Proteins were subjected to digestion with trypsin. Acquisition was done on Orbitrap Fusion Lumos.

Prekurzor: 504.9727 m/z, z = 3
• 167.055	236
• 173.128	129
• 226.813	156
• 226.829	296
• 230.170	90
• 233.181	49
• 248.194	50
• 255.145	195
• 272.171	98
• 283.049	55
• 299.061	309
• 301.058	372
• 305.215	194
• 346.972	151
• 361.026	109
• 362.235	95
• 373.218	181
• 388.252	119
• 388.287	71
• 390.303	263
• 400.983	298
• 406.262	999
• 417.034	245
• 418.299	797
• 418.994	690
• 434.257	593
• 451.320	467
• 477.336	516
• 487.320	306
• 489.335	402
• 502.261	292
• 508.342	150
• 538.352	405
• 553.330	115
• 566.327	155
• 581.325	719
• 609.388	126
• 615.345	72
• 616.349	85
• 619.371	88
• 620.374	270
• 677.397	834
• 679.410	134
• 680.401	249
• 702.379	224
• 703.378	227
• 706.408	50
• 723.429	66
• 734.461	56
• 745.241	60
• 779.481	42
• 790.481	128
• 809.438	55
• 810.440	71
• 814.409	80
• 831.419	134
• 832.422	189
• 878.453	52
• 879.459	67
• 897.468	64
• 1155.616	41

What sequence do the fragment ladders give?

A precursor at m/z 504.9727 with charge 3+ means a neutral mass of 1511.896 Da.

y series read C-terminus first; origin at water plus a proton (19.018):
y1 451.320: +432.302 = K(+304.21)
y2 538.352: +87.032 = S
y3 609.388: +71.036 = A
y4 723.429: +114.041 = N
From the final y ion to the full peptide (MH+): 789.47 = an unresolved gap

b series, N-terminal end first, starting from the mass of a proton (1.007):
b1 418.299: +417.292 = L/I with the terminal +304.21
b2 489.335: +71.036 = A
b3 620.374: +131.039 = M
b4 677.397: +57.023 = G
b5 790.481: +113.084 = L/I

This spectrum was matched to [TMTpro]-LAMGLNASK[TMTpro], which has a computed mass of 1511.899 Da. Telling L from I takes more than these masses.

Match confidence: 99%
What each peak is: tag ion 305.215, a1 390.303, b1 418.299, y1 451.320, b2 489.335, y2 538.352, y3 609.388, b3 620.374, b4 677.397, y4-NH3 706.408, y4 723.429, b5 790.481
Likely co-fragmented peptide: [TMTpro]-EFVESLETPR (3+), giving y2 272.171, y3 373.218, y4 502.261, b2 581.325, y5 615.345, y6 702.379, b4 809.438, y7 831.419